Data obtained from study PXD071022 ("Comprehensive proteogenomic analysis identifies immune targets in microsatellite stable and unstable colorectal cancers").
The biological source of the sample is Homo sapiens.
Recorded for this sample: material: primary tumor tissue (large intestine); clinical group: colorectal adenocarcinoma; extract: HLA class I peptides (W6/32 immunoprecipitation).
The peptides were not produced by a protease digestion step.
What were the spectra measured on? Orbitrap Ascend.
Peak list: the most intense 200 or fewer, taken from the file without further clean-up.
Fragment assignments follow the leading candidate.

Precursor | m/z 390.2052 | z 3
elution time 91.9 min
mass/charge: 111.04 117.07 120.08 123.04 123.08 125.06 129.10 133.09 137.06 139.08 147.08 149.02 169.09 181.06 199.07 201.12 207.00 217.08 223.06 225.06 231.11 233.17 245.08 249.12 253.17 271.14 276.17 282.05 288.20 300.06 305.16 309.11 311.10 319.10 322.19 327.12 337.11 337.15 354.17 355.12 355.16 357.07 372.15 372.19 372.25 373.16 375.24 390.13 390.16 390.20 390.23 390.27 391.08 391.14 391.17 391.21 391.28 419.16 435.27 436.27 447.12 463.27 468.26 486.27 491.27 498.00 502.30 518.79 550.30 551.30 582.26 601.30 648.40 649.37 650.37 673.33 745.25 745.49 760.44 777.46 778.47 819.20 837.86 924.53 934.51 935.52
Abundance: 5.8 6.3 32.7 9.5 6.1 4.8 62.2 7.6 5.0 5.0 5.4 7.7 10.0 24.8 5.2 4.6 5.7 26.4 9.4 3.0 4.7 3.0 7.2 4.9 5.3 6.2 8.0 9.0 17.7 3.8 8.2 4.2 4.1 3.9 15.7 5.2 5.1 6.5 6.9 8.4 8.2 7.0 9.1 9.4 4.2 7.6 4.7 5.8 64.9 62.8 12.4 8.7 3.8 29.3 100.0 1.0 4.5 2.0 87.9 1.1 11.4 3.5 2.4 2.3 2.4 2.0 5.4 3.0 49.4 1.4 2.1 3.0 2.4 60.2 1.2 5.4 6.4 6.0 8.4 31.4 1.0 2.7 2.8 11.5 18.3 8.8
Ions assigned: 120.08 = imm. F, 217.08 = a2, 245.08 = b2, 276.17 = internal-FK, 305.16 = y2-NH3, 322.19 = y2, 375.24 = internal-FKV, 435.27 = y3, 436.27 = y3 13C, 550.30 = y4, 551.30 = y4 13C, 601.30 = b5-H2O, 649.37 = y5, 650.37 = y5 13C, 760.44 = y6-NH3, 777.46 = y6, 778.47 = y6 13C, 924.53 = y7
Hits:
1) DEFKVDIRF	secure, 99%
PTMs: none
Calculated monoisotopic mass: 1167.5924 Da
Bonds covered: 6 of 8
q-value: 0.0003
Source protein: Vigilin (HDLBP, Q00341)
Protein positions: 1155-1163
Protein's organism: Homo sapiens
Residues whose order the peaks leave open: D1-E2, R8-F9